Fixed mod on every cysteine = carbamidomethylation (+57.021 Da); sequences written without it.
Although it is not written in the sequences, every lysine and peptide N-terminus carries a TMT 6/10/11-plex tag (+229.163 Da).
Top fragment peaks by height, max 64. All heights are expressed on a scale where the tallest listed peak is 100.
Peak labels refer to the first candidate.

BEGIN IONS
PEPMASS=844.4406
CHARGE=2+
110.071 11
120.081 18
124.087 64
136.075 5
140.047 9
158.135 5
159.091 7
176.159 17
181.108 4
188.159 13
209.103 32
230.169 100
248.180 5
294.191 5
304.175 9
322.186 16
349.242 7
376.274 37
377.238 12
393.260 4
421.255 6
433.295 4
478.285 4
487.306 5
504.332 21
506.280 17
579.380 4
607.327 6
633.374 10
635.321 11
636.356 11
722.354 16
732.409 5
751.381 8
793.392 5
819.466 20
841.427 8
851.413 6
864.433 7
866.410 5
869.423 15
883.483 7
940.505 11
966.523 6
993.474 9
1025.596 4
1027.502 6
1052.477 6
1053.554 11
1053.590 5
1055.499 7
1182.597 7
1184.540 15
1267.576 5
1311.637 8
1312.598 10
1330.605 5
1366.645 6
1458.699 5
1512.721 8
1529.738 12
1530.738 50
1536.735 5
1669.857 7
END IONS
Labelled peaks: 376.274 [y1], 504.332 [y2], 633.374 [y3], 966.523 [y5], 1053.554 [y6], 1182.597 [y7], 1311.637 [y8], 377.238 [b1], 506.280 [b2], 635.321 [b3], 722.354 [b4], 869.423 [b5], 1055.499 [b6], 1184.540 [b7], 1312.598 [b8], 487.306 [y2-NH3], 851.413 [b5-H2O], 349.242 [a1], 478.285 [a2], 607.327 [a3], 841.427 [a5], 1027.502 [a6], 120.081 [Imm-F], 159.091 [Imm-W], 230.169 [tag ion]
Match: FEESFWEQK
Conf.: 99%
Monoisotopic mass: 1686.8659 Da; Precursor error: +0.4 ppm; Explained intensity: 47%; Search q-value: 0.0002; Protein: Nostrin (NEMVEDRAFT_v1g163904, A7RXM7); Protein positions: 4-12; Residues whose order the peaks leave open: none

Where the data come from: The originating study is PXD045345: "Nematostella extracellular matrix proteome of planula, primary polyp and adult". The sample derives from Nematostella vectensis. Conditions of this sample: material: decellularized mesoglea (extracellular matrix). Enzyme used for proteolysis: trypsin. The peptides were measured on Q Exactive.